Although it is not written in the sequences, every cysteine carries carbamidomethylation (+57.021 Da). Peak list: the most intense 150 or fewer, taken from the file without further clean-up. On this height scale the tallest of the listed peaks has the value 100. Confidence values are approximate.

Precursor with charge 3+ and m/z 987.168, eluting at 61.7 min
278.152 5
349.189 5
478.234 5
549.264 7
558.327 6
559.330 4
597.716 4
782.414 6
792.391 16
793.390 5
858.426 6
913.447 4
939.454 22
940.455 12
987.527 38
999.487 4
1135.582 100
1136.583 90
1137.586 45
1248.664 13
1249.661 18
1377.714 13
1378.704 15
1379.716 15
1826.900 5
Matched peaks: 278.152 y2 +MK, 349.189 y3 +A, 478.234 y4 +E, 549.264 y5 +A, 792.391 y8 +GSV, 939.454 y9 +F, 1135.582 y11 +PV, 1248.664 y12 +L, 1377.714 y13 +E, 558.327 b6, 782.414 b8 +SH, 559.330 b6+i, 793.390 y8+i, 940.455 y9+i, 1136.583 y11+i, 1137.586 y11+2i, 1249.661 y12+i
Shortlist:
#1 KAGTTVSHTDKDGNAVELPVFGSVAEAMK | 90%
PTMs: none
Molecular formula: C127H207N35O44S
Theoretical neutral mass: 2958.4757 Da
Share of listed intensity explained: 80%
Bond coverage: 11 of 28
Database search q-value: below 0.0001
Protein: Succinate--CoA ligase [ADP-forming] subunit alpha (sucD, A0AAJ5VD31)
Position in protein: 43-71
Observed mass: 2958.482 Da
Order taken from the database: K1-V6, S7-H8, T9-V16, P19-V20, G22-V24, M28-K29

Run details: Taxon: Microbacterium sp. Enzyme used for proteolysis: trypsin. Mass spectrometer used: Q Exactive HF.